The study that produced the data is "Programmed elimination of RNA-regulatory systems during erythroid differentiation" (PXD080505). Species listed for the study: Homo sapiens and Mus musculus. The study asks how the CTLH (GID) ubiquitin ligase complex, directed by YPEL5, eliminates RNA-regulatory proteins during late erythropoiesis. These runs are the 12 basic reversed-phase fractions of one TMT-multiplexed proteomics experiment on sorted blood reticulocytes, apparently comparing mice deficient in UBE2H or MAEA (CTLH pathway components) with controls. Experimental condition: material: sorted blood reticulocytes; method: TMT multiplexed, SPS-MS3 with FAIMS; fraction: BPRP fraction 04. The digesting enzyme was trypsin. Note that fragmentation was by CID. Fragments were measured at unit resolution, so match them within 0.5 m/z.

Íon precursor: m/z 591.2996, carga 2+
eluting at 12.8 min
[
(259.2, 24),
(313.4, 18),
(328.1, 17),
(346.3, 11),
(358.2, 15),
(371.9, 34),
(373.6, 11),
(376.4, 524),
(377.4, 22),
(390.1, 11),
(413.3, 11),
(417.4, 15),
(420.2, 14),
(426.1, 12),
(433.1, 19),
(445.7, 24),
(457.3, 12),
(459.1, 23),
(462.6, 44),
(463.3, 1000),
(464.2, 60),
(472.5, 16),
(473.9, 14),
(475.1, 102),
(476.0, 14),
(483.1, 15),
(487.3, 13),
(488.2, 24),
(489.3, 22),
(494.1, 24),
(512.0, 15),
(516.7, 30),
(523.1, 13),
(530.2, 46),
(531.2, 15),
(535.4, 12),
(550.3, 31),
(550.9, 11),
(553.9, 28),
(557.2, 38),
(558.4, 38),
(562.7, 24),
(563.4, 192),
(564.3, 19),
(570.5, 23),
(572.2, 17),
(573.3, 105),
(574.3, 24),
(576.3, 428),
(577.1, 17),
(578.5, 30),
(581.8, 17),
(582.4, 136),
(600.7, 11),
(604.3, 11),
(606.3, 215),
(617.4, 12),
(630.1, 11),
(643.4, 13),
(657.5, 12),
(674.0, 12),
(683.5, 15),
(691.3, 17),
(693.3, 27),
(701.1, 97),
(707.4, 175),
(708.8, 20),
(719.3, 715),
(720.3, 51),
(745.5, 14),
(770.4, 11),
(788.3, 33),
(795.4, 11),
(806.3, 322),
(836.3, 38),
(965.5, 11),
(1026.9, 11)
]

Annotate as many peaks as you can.
ion	m/z
y_1	376.4
y_2	463.3
y_3	576.3
y_4	707.4
b_4	475.1
b_5	606.3
b_6	719.3
b_7	806.3
b_6-H2O	701.1
b_7-H2O	788.3
precursor-H2O²⁺	582.4
y_1 13C	377.4
y_2 13C	464.2
b_4 13C	476.0
b_6 13C	720.3

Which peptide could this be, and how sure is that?
DTEEMLSK[+229.1629] (prob. 99%)